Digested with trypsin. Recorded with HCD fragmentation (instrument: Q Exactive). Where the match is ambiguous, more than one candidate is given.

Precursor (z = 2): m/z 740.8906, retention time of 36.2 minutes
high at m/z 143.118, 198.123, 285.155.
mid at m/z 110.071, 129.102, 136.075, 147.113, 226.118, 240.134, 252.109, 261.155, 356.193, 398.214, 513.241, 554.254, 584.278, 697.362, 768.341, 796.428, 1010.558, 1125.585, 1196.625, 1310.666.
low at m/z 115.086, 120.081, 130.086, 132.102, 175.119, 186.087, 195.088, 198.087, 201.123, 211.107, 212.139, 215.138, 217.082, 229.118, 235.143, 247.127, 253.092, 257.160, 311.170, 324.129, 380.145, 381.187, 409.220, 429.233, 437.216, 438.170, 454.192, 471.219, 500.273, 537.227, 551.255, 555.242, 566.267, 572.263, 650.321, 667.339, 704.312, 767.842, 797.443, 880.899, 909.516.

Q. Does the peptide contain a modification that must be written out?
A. Yes, record carbamidomethylation on the N-terminus.

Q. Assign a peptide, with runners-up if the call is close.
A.
1. (cam)-LNADTLVIADHNK - high, 85%
2. something unlisted - very low, 15%

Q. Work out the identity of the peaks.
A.
143.118	a(1)
285.155	b(2)
398.214	y(3)
697.362	y(6)
129.102	y(1)-H2O
584.278	y(5)
110.071	H immonium
796.428	y(7)
261.155	y(2)
1196.625	y(11)
513.241	y(4)
356.193	b(3)
554.254	b(5)-H2O
1010.558	y(9)
147.113	y(1)
252.109	internal HN
1125.585	y(10)
1310.666	y(12)
909.516	y(8)
253.092	internal DH
572.263	b(5)
555.242	b(5)-NH3
454.192	b(4)-NH3
324.129	internal ADH
471.219	b(4)
130.086	y(1)-NH3
566.267	y(5)-H2O
215.138	internal TL
438.170	internal ADHN
217.082	internal DT
667.339	b(6)-H2O
381.187	y(3)-NH3
429.233	internal DTLV
257.160	a(2)
186.087	internal NA
437.216	internal IADH

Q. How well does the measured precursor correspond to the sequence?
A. The m/z calculates to 740.8914, so the error is -1.0 ppm.